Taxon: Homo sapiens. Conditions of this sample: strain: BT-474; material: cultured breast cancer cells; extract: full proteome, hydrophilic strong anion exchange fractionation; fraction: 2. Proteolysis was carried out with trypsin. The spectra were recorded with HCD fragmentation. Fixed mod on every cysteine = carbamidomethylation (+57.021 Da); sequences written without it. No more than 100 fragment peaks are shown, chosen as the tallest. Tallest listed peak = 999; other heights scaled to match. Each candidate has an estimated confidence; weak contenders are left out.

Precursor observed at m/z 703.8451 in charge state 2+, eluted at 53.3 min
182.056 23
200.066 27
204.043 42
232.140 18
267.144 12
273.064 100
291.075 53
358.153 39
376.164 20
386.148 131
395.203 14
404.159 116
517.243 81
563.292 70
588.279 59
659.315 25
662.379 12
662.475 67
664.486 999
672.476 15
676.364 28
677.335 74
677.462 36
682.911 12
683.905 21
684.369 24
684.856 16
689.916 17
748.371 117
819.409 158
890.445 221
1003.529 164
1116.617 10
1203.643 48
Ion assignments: y2 = 232.140, y3 = 395.203, y5 = 563.292, y6 = 677.335, y7 = 748.371, y8 = 819.409, y9 = 890.445, y10 = 1003.529, y11 = 1116.617, y12 = 1203.643, b1 = 204.043, b2 = 291.075, b3 = 404.159, b4 = 517.243, b5 = 588.279, b6 = 659.315, b2-H2O = 273.064, b3-H2O = 386.148, a3 = 376.164
ID: (carb)-CSILAAANPAYGR (99%)
PTMs: carbamylation on the N-terminus | Chemical formula: C59H95N19O19S | Error: -1.1 ppm | Explained intensity: 53% | Bonds covered: 10 of 12 | Source protein: DNA replication licensing factor MCM7 (MCM7, P33993) | Residues: 482-494 | Observed mass: 1405.676 Da